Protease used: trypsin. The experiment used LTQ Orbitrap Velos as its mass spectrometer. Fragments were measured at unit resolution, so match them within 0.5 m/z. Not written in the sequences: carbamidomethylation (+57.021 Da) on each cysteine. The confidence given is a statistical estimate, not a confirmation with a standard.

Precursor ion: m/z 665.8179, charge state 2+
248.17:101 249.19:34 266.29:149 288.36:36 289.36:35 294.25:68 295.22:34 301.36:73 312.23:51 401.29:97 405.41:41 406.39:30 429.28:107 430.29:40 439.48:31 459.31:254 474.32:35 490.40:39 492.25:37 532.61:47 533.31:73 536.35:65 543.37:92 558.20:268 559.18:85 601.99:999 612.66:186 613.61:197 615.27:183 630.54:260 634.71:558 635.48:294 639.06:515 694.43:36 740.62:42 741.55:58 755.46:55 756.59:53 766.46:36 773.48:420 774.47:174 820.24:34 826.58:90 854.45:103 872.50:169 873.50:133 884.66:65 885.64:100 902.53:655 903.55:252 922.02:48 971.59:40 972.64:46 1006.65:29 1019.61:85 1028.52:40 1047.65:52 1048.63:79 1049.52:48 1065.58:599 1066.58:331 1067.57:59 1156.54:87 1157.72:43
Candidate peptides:
1) AGHYENTVFHR | high
Modifications: none
Chemical formula: C59H83N19O17
Intensity explained: 61%
Bonds covered: 8 of 10
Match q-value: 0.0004
Residues the ladder does not order: N6-V8
Fragment ions:
248.17	b3-18
266.29	b3
294.25	y2-18
312.23	y2
401.29	a4
429.28	b4
430.29	b4 13C
459.31	y3
533.31	y8^2
558.20	b5 or y4
601.99	y9^2
630.54	y10^2
773.48	y6
774.47	y6 13C
854.45	b8-18
872.50	b8
902.53	y7
903.55	y7 13C
1019.61	b9
1047.65	y8-18
1048.63	y8-17
1049.52	y8-17 13C
1065.58	y8
1066.58	y8 13C
1156.54	b10
1157.72	b10 13C